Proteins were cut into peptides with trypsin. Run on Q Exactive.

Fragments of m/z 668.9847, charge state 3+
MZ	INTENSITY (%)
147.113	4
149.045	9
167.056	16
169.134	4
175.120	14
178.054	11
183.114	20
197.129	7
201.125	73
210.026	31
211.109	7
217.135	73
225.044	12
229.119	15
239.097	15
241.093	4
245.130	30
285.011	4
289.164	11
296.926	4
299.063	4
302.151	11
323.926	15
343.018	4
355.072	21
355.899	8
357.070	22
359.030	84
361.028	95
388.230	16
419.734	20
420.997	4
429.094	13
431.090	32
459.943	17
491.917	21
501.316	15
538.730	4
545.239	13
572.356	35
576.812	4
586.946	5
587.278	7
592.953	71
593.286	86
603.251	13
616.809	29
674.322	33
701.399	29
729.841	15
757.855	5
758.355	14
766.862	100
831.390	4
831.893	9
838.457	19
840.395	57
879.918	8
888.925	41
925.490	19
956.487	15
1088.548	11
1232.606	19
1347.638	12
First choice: EVPFGQDGSYSHEAIVNR
How sure: 0.99
PTMs: none
Molecular formula: C87H129N25O30
Calculated mass: 2003.9337 Da
Precursor error: -0.7 ppm
Share of listed intensity explained: 64%
Backbone bonds with an ion: 14 of 17
Observed mass: 2003.932 Da
Stretches of unproven order: E1-V2, G5-Q6, G8-S9
Fragment assignments:
ion	m/z
int. VP-28	169.134
y(1)	175.120
int. VP	197.129
a(2)	201.125
b(2)-18	211.109
int. PF-28	217.135
b(2)	229.119
int. PF	245.130
y(2)	289.164
int. PFG	302.151
y(3)	388.230
y(7)^2	419.734
y(4)	501.316
int. PFGQD	545.239
y(5)	572.356
y(16)^3	592.953
y(16)^3 M+1	593.286
y(11)^2	616.809
y(12)^2	674.322
y(6)	701.399
y(13)-17^2	729.841
y(14)-18^2	757.855
y(14)-17^2	758.355
y(14)^2	766.862
y(15)-18^2	831.390
y(15)-17^2	831.893
y(7)	838.457
y(15)^2	840.395
y(16)-18^2	879.918
y(16)^2	888.925
y(8)	925.490
y(9)	1088.548
y(11)	1232.606
y(12)	1347.638